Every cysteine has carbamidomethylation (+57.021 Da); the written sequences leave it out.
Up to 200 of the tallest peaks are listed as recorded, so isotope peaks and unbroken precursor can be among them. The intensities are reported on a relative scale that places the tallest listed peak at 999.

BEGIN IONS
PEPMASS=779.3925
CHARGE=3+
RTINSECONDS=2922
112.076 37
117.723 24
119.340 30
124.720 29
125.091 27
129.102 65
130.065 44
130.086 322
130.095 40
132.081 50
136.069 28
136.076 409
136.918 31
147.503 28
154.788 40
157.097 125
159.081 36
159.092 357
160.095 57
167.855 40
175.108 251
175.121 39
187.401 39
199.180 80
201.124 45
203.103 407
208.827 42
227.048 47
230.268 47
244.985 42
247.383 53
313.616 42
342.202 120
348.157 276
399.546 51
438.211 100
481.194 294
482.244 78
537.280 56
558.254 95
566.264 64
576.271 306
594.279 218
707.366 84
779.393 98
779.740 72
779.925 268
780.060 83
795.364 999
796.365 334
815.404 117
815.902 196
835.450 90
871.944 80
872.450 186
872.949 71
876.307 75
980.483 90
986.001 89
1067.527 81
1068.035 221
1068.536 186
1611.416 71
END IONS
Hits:
1. TTYDLIANIVHDGKPSEGSYR (confidence 90%)
Source protein: Ubiquitin carboxyl-terminal hydrolase 39 (USP39, Q53GS9) | Residues whose order the peaks leave open: A7-D12, G13-K14, P15-Y20
Peak annotations: 136.076 (imm Y); 175.108 (a2); 175.121 (y1); 203.103 (b2); 342.202 (int DLI); 348.157 (b3-H2O); 438.211 (int HDGK); 481.194 (b4); 576.271 (b5-H2O); 594.279 (b5); 707.366 (b6); 779.393 (prec+++); 795.364 (y7); 796.365 (y7 isotope); 815.404 (y15++); 815.902 (y15++ isotope); 871.944 (y16++); 980.483 (y9); 986.001 (y18++); 1067.527 (y19++)

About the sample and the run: The origin of the sample is Homo sapiens. Precursor fragmentation: HCD.